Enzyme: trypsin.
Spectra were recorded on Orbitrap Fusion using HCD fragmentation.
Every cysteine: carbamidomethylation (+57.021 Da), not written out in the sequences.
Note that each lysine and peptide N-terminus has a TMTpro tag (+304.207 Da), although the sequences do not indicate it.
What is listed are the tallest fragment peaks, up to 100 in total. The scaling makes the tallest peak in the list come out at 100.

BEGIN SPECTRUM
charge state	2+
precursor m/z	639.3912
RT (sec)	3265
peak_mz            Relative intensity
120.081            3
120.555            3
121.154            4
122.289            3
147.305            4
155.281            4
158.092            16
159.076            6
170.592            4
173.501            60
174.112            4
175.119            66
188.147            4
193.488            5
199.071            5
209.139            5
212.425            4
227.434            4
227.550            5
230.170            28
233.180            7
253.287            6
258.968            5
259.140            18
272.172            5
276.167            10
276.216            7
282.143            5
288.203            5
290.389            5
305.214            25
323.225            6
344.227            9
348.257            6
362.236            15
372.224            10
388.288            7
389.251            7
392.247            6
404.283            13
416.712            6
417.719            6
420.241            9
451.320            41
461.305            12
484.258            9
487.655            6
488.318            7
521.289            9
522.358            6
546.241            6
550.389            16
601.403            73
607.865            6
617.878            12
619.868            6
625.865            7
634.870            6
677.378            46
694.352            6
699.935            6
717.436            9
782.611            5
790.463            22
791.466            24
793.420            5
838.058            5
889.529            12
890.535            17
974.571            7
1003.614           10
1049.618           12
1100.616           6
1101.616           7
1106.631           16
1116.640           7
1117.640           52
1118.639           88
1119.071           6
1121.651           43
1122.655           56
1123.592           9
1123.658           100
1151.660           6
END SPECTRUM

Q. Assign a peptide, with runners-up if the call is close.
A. GVTDIVITR
Posterior probability: 0.99
Alternative assignments: none in contention

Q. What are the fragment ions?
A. y1-NH3 = 158.09, y1 = 175.12, y2-NH3 = 259.14, y2 = 276.17, tag ion = 305.21, b1 = 362.24, y3-NH3 = 372.22, y3 = 389.25, b2 = 461.31, y4 = 488.32, y5 = 601.40, b4 = 677.38, b5 = 790.46, b6 = 889.53

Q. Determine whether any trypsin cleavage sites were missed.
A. It has none.